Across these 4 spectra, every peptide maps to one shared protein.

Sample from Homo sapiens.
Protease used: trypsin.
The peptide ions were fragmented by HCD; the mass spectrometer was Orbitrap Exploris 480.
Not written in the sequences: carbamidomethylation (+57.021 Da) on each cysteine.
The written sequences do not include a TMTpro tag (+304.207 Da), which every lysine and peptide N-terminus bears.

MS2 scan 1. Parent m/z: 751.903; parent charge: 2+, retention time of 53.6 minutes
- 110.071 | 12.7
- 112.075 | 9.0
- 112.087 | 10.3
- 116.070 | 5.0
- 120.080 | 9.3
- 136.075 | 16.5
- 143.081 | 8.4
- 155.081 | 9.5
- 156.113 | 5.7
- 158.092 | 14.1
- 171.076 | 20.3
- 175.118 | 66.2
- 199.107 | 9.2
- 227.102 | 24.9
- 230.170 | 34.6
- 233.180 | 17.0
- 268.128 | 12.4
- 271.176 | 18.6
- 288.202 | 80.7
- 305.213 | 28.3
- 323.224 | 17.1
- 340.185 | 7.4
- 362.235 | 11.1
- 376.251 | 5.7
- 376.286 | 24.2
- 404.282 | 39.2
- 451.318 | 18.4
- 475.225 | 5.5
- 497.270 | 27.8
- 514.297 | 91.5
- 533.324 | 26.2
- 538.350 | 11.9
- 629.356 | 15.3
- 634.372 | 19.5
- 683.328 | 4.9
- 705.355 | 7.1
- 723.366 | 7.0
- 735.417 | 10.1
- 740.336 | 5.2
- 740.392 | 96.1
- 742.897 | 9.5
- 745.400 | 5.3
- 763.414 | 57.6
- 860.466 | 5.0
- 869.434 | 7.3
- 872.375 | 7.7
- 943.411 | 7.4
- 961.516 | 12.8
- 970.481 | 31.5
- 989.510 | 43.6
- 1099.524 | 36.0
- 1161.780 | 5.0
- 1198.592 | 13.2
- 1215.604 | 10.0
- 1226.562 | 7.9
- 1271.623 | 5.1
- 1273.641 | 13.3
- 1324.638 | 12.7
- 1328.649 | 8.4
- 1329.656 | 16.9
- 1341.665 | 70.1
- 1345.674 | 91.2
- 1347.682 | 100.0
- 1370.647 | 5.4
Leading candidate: VETEPEPELR (secure, 99%)
Explained peaks: 740.39 y6, 514.30 y4, 288.20 y2, 175.12 y1, 763.41 b4, 989.51 b6, 404.28 b1, 1099.52 y9, 970.48 y8, 305.21 whole tag, 497.27 y4-NH3, 533.32 b2, 227.10 internal EP, 376.29 a1, 634.37 b3, 271.18 y2-NH3, 158.09 y1-NH3, 961.52 a6, 112.09 imm R-NH3, 735.42 a4, 1215.60 b8, 742.90 p-H2O 2+, 199.11 internal EP-CO, 340.19 internal PEL, 869.43 y7, 723.37 y6-NH3, 745.40 b4-H2O, 860.47 b5

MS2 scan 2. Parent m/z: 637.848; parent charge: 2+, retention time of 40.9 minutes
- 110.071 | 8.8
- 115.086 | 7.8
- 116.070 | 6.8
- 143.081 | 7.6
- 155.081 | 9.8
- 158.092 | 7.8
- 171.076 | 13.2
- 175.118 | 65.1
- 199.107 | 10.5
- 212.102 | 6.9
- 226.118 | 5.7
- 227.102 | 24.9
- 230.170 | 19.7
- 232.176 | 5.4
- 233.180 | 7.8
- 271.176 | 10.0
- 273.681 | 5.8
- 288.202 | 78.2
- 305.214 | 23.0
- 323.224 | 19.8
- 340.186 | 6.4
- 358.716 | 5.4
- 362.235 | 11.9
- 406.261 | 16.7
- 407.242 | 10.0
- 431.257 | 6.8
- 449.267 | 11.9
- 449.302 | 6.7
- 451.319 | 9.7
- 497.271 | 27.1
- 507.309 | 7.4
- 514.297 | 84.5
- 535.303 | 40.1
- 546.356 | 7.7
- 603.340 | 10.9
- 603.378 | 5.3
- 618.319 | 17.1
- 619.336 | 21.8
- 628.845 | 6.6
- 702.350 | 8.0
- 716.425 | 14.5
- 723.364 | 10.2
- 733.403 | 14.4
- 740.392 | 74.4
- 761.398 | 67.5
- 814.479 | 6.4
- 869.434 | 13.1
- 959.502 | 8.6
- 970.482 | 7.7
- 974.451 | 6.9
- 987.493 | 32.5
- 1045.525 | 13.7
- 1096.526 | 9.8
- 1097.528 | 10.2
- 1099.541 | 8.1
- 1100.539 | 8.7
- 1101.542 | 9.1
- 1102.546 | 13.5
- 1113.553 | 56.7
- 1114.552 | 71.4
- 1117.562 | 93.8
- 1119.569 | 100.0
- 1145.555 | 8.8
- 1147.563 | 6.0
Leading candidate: TEPEPELR (secure, 98%)
Explained peaks: 514.30 y4, 288.20 y2, 740.39 y6, 761.40 b4, 175.12 y1, 535.30 b2, 987.49 b6, 497.27 y4-NH3, 227.10 internal EP, 305.21 whole tag, 406.26 b1, 733.40 a4, 869.43 y7, 199.11 internal EP-CO, 723.36 y6-NH3, 271.18 y2-NH3, 959.50 a6, 158.09 y1-NH3, 507.31 a2, 628.85 p-H2O 2+, 340.19 internal PEL

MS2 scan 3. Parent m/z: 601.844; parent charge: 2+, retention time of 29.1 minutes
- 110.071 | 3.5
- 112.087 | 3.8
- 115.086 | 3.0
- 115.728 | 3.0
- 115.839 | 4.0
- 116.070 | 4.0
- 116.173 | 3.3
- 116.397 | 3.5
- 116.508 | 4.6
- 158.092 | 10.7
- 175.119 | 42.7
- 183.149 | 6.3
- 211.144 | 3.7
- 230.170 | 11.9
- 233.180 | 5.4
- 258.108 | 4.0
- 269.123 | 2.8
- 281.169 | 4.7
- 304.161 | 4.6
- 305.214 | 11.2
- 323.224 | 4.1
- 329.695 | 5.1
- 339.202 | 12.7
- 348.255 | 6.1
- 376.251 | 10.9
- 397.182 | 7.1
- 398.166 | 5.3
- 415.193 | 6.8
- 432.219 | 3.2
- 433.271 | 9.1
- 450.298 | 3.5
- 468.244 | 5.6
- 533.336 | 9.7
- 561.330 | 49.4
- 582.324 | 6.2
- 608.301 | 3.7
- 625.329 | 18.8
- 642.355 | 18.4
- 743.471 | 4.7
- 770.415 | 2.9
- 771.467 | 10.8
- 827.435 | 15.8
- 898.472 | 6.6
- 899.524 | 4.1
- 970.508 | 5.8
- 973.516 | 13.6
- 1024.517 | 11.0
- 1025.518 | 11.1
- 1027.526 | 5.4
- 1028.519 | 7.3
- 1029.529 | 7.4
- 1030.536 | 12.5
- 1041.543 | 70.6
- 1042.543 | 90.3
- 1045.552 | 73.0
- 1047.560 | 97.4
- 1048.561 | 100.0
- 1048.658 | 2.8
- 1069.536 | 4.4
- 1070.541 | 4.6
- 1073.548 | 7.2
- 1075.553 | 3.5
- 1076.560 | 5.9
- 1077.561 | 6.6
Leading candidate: AGQPLQER (secure, 99%)
Explained peaks: 561.33 b3, 175.12 y1, 625.33 y5-NH3, 642.36 y5, 827.44 y7, 339.20 internal QPL, 305.21 whole tag, 376.25 b1, 771.47 b5, 158.09 y1-NH3, 533.34 a3, 433.27 b2, 415.19 y3-NH3, 348.26 a1, 468.24 internal PLQE, 743.47 a5, 304.16 y2, 899.52 b6, 112.09 imm R-NH3, 432.22 y3, 770.42 y6

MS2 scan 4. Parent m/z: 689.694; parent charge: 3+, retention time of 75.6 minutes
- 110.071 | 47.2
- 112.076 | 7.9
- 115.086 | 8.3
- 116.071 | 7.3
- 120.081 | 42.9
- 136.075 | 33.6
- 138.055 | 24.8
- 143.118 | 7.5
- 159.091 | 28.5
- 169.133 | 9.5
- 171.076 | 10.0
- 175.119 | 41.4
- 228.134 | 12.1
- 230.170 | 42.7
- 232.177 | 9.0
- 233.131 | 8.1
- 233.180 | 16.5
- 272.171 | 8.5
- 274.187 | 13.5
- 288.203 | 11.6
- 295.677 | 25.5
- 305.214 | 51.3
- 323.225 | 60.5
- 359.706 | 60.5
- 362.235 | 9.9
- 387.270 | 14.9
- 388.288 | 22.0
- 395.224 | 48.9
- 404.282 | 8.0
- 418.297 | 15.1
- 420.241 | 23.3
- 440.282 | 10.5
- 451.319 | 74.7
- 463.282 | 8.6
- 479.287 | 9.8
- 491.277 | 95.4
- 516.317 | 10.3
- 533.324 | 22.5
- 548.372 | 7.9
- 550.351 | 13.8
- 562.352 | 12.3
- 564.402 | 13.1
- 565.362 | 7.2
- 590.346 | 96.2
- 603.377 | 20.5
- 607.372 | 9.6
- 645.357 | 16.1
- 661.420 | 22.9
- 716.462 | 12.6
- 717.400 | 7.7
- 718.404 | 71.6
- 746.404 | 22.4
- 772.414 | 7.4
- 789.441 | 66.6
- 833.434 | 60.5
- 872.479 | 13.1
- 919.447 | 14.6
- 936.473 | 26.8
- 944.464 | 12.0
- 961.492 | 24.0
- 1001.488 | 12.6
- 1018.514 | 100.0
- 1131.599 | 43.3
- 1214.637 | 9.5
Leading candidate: GEVQAM[+15.9949]LGQSTEELRV (secure, 99%)
Explained peaks: 1018.51 y9, 590.35 b3, 491.28 b2, 718.40 b4, 789.44 b5, 833.43 y7, 305.21 whole tag, 1131.60 y10, 936.47 b6, 961.49 y8, 746.40 y6, 645.36 y5, 387.27 y3, 919.45 b6-NH3, 274.19 y2, 872.48 b6-CH4SO, 1001.49 y9-NH3, 562.35 a3, 228.13 internal VQ, 944.46 y8-NH3, 516.32 y4, 362.24 b1, 1214.64 y11-CH4SO, 463.28 a2, 772.41 b5-NH3

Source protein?
Apolipoprotein E (APOE, P02649).

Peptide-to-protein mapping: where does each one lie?
VETEPEPELR (24-33), TEPEPELR (26-33), GEVQAMLGQSTEELRV (138-153), AGQPLQER (217-224).

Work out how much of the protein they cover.
Coverage 11% (34/317 residues).